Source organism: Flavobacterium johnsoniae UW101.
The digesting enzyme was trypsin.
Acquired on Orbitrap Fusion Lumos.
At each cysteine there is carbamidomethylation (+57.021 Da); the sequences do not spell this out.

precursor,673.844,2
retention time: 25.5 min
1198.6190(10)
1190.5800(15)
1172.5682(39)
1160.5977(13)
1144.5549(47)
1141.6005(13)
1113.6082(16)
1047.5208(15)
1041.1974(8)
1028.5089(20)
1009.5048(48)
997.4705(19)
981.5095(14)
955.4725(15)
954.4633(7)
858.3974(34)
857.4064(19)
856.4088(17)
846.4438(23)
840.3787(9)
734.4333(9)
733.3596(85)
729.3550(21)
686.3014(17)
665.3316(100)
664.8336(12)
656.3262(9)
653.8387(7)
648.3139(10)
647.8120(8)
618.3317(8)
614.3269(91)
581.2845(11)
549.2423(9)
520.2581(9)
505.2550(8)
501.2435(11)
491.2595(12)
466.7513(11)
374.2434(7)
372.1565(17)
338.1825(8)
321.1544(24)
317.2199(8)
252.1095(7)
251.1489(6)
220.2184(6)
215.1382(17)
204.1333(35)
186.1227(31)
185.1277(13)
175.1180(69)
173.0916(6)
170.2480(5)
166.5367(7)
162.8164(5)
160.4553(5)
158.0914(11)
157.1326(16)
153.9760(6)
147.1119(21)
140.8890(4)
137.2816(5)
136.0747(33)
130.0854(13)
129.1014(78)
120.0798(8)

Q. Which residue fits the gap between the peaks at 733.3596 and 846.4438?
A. Observed difference: 113.0842. Matching residue: leucine or isoleucine (L/I). Residue mass: 113.0841.

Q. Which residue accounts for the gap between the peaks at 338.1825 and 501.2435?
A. gap=163.0610; residue=tyrosine (Y); residue mass=163.0633

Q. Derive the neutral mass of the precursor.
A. 1345.673 Da, which is the difference m/z − 1.00728 multiplied by 2.

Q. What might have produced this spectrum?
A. GKFREDLYYR, 0.99

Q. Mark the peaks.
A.
immonium F 120.08
immonium Y 136.07
y1-NH3 158.09
y1 175.12
b2 186.12
y2-NH3 321.15
y2 338.18
y3 501.24
b8^2+ 505.26
y8^2+ 581.28
y4 614.33
b5 618.33
prec-H2O^2+ 664.83
prec-NH3^2+ 665.33
y5 729.36
b6 733.36
y6-H2O 840.38
b7 846.44
y6 858.40
a8 981.51
y7-NH3 997.47
b8 1009.50
b9 1172.57

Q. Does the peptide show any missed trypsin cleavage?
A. 2; cleavage was missed after K2 and R4.

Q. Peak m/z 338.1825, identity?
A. m/z 338.1825 represents y2, namely the last 2 residues (YR), charge 1+.